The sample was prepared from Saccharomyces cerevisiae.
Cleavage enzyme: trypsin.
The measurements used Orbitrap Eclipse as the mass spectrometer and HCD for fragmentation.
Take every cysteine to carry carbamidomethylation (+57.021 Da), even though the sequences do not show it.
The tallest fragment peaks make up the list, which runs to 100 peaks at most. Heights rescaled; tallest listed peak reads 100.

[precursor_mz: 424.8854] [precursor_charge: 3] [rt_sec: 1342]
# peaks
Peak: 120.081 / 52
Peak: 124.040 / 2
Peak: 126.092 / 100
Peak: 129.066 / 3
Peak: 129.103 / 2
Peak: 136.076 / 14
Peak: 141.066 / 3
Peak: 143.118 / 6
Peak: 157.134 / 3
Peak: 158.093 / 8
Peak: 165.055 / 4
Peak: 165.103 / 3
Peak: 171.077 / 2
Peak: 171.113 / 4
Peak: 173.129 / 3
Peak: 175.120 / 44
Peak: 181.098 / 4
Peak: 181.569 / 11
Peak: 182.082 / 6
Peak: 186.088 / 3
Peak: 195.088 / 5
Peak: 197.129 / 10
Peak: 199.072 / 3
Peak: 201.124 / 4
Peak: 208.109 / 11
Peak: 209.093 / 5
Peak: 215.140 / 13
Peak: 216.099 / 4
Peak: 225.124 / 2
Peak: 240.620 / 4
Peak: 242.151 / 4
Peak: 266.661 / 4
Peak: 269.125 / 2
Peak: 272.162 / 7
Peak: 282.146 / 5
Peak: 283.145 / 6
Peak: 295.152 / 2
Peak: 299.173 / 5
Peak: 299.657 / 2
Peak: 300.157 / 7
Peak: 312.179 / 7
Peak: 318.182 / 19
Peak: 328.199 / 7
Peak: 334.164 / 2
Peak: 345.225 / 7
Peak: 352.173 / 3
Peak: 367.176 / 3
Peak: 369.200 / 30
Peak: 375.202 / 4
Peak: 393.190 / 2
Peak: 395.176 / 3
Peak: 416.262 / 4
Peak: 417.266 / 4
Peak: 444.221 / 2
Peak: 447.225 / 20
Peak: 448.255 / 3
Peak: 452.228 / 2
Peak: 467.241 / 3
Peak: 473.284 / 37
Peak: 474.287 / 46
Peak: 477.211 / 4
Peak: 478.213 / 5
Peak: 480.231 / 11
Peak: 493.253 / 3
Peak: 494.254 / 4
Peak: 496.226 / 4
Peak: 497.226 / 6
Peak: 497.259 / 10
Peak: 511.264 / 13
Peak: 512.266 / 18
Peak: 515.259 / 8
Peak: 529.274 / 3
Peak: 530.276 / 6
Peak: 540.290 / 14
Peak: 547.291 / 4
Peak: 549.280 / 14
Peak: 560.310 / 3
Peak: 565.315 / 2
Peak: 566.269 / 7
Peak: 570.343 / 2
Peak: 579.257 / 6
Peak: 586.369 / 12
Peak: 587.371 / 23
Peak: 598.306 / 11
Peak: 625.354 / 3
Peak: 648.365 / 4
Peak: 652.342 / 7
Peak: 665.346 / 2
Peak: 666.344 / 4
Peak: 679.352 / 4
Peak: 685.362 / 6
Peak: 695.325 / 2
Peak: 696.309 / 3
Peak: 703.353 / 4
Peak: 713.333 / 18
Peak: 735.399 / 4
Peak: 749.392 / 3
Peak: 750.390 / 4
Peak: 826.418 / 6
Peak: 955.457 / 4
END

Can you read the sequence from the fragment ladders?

The precursor is at m/z 424.8854, its charge is 3+, and its neutral mass is 1271.634 Da.

The y series is read from the C-terminus and starts from water plus a proton (19.018):
y1 175.120: +156.102 = R
y2 312.179: +137.059 = H
y3 369.200: +57.021 = G
y4 497.259: +128.059 = Q
y5 598.306: +101.047 = T
y6 713.333: +115.027 = D
y7 826.418: +113.085 = L/I
y8 955.457: +129.039 = E
MH+ - last y ion: 317.18 = an unresolved gap

b-ion series, N-terminus onward, starting at 1.007 (a proton):
b(n) 318.182: +317.175 = an unresolved gap
b(n) 447.225: +129.043 = E
b(n) 560.310: +113.085 = L/I

So far the sequence reads {317.175}ELDTQGHR, with masses in place of the unread parts. Read L as L or I.

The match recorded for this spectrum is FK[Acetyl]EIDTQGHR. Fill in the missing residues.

- FK[Acetyl]: calculated 317.174, observed 317.175
Whole peptide: calculated 1271.626 Da, measured 1271.634.

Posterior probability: 95%
Explained peaks:
126.092 imm K(ac)-NH3
120.081 imm F
175.120 y1+
369.200 y3+
447.225 b3+
318.182 b2+
713.333 y6+
598.306 y5+
480.231 y4-NH3+
497.259 y4+
158.093 y1-NH3+
312.179 y2+
143.118 imm K(ac)
826.418 y7+
240.620 y4-NH3++
955.457 y8+
560.310 b4+
696.309 y6-NH3+
352.173 y3-NH3+
295.152 y2-NH3+
695.325 y6-H2O+
299.657 y5++